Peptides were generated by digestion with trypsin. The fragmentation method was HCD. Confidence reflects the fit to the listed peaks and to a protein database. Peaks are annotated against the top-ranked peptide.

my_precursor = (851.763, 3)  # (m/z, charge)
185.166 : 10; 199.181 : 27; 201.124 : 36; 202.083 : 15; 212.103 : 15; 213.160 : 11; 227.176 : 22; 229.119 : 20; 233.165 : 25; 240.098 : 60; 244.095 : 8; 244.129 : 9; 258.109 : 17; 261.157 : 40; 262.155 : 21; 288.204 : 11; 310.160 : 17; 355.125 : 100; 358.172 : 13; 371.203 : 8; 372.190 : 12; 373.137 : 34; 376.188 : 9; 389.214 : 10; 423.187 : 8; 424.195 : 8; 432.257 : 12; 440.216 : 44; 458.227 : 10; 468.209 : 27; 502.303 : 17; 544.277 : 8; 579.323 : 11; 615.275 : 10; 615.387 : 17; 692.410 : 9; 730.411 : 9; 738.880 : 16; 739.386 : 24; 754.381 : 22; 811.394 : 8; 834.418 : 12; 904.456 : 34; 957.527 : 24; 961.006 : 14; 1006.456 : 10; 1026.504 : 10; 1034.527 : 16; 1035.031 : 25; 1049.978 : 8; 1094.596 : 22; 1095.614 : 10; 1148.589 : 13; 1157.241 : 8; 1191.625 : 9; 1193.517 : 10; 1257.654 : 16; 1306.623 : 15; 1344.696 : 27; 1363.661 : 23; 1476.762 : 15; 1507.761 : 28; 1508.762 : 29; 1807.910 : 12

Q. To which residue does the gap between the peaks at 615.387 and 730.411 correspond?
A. They sit 115.024 apart, and that matches aspartate (D) (residue mass 115.027).

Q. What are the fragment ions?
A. y2 = 261.16; y3 = 389.21; y4 = 502.30; y5 = 615.39; y6 = 730.41; y8 = 957.53; y9 = 1094.60; y10 = 1257.65; y11 = 1344.70; y12 = 1507.76; y12++ = 754.38; y15 = 1807.91; y15++ = 904.46; y16++ = 961.01; y17++ = 1034.53; y19++ = 1148.59; b2 = 258.11; b3 = 373.14; b17++ = 1026.50; y2-NH3 = 244.13; y3-H2O = 371.20; y3-NH3 = 372.19; b2-H2O = 240.10; b3-H2O = 355.13; b4-H2O = 468.21; b5-H2O = 615.28; int. IL-CO = 199.18; int. IS = 201.12; int. SN = 202.08; int. IL = 227.18; int. DI = 229.12; int. QD = 244.10; int. DIF = 376.19; y17++ M+1 = 1035.03; y12 M+1 = 1508.76

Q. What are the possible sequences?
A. EQDIFISNVYSYHNLDILQNK (0.99)

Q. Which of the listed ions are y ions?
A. y2, y3, y4, y5, y6, y8, y9, y10, y11, y12, y15, y16, y17 and y19.